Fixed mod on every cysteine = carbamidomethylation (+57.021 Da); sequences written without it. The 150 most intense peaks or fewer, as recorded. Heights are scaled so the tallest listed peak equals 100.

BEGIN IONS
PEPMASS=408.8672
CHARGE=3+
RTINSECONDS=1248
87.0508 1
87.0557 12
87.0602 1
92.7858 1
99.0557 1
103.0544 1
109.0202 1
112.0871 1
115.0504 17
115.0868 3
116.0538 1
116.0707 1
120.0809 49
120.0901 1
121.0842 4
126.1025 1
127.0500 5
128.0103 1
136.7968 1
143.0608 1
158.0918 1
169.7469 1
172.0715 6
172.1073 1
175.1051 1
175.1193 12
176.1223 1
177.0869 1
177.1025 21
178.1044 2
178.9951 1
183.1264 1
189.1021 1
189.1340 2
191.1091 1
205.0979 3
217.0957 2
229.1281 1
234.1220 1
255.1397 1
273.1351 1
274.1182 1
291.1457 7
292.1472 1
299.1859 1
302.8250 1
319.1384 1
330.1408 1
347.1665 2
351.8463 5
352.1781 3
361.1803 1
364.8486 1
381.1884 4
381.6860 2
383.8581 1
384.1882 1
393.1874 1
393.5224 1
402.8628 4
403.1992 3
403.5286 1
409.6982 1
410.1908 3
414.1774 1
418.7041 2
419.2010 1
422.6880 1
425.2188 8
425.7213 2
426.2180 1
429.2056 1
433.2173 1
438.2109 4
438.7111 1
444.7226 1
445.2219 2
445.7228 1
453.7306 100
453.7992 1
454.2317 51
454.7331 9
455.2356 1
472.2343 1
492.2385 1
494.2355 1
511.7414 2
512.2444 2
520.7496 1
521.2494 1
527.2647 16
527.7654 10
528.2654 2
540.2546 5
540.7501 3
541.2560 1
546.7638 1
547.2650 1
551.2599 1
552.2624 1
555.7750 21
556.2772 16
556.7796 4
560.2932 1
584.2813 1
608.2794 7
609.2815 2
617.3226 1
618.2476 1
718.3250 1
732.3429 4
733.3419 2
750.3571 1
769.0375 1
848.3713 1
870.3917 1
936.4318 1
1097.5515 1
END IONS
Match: GGGFGGR(+28.03)GGFGDR (strong, 85%)
PTMs: dimethylation on R7; Formula: C52H77N19O16; Share of listed intensity explained: 84%; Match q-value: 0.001; Organism: Homo sapiens; Stretches of unproven order: G6-R7, G11-D12
What each peak is: y1 175.1193, y3 347.1665, y4 494.2355, y5 551.2599, y6 608.2794, y8++ 425.2188, y9++ 453.7306, y10++ 527.2647, y10+++ 351.8463, y11++ 555.7750, y12++ 584.2813, b2 115.0504, b3 172.0715, b4 319.1384, y1-NH3 158.0918, y3-NH3 330.1408, y9-H2O++ 444.7226, y9-NH3++ 445.2219, y11-NH3++ 547.2650, a2 87.0557, a4 291.1457, parent-H2O+++ 402.8628, int(GF-CO) 177.1025, int(GF) 205.0979, immonium R-NH3 112.0871, immonium F 120.0809, b2 isotope 116.0538, immonium F isotope 121.0842, y1 isotope 176.1223, int(GF-CO) isotope 178.1044, a4 isotope 292.1472, y10+++ isotope 352.1781, parent-H2O+++ isotope 403.1992, y8++ isotope 425.7213, y9-NH3++ isotope 445.7228, y9++ isotope 454.2317, y9++ 2nd isotope 454.7331, y9++ 3rd isotope 455.2356, y10++ isotope 527.7654, y10++ 2nd isotope 528.2654, y5 isotope 552.2624, y11++ isotope 556.2772, y11++ 2nd isotope 556.7796, y6 isotope 609.2815

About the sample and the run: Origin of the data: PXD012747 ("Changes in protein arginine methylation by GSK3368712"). The sample is from Homo sapiens. The enzyme used for digestion was trypsin. MS/MS fragmentation: HCD.